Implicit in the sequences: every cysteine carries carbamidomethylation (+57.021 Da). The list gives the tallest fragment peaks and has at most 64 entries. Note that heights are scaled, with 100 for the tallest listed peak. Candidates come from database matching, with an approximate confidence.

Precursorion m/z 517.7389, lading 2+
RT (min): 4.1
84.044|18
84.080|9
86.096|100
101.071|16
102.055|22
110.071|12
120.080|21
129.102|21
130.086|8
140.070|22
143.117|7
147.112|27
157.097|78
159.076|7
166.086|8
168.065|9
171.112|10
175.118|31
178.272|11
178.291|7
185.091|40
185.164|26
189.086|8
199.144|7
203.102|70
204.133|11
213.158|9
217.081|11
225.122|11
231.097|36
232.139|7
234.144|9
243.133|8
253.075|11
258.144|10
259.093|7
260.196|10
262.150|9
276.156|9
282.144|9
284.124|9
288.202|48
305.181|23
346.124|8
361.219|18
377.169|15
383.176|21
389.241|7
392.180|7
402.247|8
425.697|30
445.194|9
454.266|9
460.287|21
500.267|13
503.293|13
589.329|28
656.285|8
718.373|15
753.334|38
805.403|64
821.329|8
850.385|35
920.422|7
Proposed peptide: SPPPCTYGR - 99%
Modifications: only the fixed ones; Backbone bonds with an ion: 5 of 8; Source protein: Latent-transforming growth factor beta-binding protein 4 (LTBP4, Q8N2S1); Protein positions: 759-767
What each peak is:
157.097 → a2
185.091 → b2
753.334 → y6
850.385 → y7
175.118 → y1
425.697 → y7^2+
377.169 → y6^2+
282.144 → b3
656.285 → y5
232.139 → y2

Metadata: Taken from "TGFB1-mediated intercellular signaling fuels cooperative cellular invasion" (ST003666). In terms of species, the sample is from Homo sapiens. Conditions of this sample: material: conditioned medium; strain: follower subpopulation. The digesting enzyme was trypsin. Setup: Thermo Orbitrap Fusion Lumos Tribrid, HCD.